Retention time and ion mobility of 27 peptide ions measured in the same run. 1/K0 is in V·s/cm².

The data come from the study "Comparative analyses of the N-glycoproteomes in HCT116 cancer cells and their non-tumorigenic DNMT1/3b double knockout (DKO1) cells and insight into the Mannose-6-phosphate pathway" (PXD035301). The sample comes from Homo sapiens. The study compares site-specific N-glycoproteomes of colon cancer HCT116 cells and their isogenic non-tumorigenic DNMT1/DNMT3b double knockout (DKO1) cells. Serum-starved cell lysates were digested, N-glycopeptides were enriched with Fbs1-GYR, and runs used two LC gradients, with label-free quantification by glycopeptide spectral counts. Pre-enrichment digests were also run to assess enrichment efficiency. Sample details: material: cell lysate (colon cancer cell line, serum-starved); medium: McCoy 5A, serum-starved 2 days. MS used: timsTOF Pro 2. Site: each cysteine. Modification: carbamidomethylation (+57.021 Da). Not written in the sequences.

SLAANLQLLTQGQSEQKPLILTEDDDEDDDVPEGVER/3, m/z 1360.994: 44.2 min, 1/K0 1.198
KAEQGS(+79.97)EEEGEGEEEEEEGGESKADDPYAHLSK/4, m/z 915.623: 17.7 min, 1/K0 1.024
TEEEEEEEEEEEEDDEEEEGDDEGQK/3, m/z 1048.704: 17.6 min, 1/K0 0.960
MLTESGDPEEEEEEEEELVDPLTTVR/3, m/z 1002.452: 44.4 min, 1/K0 1.130
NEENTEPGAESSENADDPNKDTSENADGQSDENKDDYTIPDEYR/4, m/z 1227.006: 23.0 min, 1/K0 1.015
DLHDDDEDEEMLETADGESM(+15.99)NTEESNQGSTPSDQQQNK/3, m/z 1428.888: 24.7 min, 1/K0 1.150
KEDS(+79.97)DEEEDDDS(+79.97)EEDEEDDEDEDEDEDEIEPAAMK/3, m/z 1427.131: 31.8 min, 1/K0 1.086
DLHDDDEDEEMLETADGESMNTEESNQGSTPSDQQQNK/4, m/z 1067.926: 30.0 min, 1/K0 0.971
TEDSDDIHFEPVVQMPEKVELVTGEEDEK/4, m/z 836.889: 39.5 min, 1/K0 0.935
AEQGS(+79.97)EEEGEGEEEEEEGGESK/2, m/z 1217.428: 12.9 min, 1/K0 1.167
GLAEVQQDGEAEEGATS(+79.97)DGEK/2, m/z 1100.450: 20.9 min, 1/K0 1.169
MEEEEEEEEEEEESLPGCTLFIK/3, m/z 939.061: 39.9 min, 1/K0 1.147
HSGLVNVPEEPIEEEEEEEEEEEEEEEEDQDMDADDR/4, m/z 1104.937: 36.5 min, 1/K0 1.134
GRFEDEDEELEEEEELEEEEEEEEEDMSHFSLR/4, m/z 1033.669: 43.5 min, 1/K0 1.090
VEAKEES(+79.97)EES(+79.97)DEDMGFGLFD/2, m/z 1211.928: 50.5 min, 1/K0 1.229
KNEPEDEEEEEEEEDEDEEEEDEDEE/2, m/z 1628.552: 20.2 min, 1/K0 1.360
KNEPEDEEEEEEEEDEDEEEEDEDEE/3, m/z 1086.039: 20.1 min, 1/K0 0.994
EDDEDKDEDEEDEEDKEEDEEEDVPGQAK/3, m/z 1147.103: 16.5 min, 1/K0 1.035
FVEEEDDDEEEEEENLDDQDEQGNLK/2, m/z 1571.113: 27.2 min, 1/K0 1.370
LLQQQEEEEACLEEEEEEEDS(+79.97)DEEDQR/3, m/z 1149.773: 31.7 min, 1/K0 1.056
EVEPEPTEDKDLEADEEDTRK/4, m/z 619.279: 17.2 min, 1/K0 0.866
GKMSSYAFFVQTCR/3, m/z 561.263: 27.5 min, 1/K0 0.845
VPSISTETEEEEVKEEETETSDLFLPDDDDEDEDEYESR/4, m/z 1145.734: 43.2 min, 1/K0 1.125
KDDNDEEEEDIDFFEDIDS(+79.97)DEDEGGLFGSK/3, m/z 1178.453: 49.5 min, 1/K0 1.110
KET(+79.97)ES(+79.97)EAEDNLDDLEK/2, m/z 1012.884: 27.5 min, 1/K0 1.106
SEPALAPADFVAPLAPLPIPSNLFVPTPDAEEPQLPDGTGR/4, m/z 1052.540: 52.7 min, 1/K0 0.986
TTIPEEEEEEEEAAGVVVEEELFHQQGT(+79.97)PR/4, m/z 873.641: 49.0 min, 1/K0 1.044